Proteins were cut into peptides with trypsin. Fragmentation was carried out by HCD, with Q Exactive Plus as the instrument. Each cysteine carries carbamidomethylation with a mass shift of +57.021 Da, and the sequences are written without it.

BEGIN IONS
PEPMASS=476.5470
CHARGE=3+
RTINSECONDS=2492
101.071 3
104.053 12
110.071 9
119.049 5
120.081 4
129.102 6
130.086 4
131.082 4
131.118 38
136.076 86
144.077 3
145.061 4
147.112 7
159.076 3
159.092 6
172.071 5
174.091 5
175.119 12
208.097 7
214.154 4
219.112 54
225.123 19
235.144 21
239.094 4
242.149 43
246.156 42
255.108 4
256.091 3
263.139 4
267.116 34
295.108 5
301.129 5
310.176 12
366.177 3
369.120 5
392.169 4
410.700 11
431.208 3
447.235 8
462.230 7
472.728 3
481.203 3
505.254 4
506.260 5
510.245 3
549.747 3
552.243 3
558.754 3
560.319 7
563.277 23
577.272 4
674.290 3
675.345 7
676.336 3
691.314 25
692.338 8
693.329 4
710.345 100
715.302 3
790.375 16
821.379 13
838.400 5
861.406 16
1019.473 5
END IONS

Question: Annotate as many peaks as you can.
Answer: 104.053 (imm M) | 110.071 (imm H) | 129.102 (y1-18) | 130.086 (y1-17) | 136.076 (imm Y) | 147.112 (y1) | 267.116 (a2) | 295.108 (b2) | 310.176 (y2) | 366.177 (int(DLH)) | 431.208 (y7^2) | 447.235 (y3) | 472.728 (y8-18^2) | 481.203 (int(DDLH)) | 510.245 (y9^2) | 558.754 (y10-17^2) | 560.319 (y4) | 675.345 (y5) | 790.375 (y6) | 861.406 (y7) | 1019.473 (y9)

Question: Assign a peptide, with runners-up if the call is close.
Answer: YMNGTADDLHYK
Posterior probability: 99%
Probably co-isolated: LQFTTDAR [z=2] - 175.119 (y1) | 242.149 (b2) | 246.156 (y2) | 462.230 (y4) | 563.277 (y5) | 710.345 (y6) | 838.400 (y7)